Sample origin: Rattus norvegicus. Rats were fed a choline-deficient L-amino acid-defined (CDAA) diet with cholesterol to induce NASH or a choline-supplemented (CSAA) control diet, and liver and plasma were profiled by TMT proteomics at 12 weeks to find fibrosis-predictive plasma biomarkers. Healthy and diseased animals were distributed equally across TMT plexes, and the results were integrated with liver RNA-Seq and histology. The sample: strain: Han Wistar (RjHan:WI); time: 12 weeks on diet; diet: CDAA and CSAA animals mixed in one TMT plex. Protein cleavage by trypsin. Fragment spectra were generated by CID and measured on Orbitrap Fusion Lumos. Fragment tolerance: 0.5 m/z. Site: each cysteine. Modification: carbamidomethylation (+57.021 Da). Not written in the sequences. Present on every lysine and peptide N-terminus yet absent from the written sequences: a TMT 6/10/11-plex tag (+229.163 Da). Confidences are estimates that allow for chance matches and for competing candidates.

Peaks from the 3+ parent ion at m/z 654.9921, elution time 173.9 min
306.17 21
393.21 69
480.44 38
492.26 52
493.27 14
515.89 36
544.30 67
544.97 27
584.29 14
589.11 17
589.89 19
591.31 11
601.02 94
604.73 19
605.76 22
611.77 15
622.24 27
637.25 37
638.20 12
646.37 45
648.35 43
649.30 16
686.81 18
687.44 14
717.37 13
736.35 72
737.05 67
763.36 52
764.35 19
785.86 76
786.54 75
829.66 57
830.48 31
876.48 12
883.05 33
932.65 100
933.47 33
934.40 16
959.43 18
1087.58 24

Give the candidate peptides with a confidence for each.
  ENDEIEAGIDGVVSMR 99%

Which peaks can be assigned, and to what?
306.17 [y2], 393.21 [y3], 492.26 [y4], 493.27 [y4+i], 544.30 [b8(2+)], 591.31 [y5], 601.02 [b9(2+)], 648.35 [y6], 649.30 [y6+i], 686.81 [b11(2+)], 717.37 [b4], 736.35 [b12(2+)], 763.36 [y7], 764.35 [y7+i], 785.86 [b13(2+)], 829.66 [b14(2+)], 876.48 [y8], 959.43 [b6], 1087.58 [b8]

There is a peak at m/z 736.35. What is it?
The ion at m/z 736.35 is b12(2+), corresponding to the first 12 residues (ENDEIEAGIDGV), charge 2+.

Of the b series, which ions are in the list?
b4, b6, b8, b9, b11, b12, b13 and b14.

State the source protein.
Oxaloacetate tautomerase FAHD1, mitochondrial (Fahd1, Q6AYQ8), residues 198 to 213.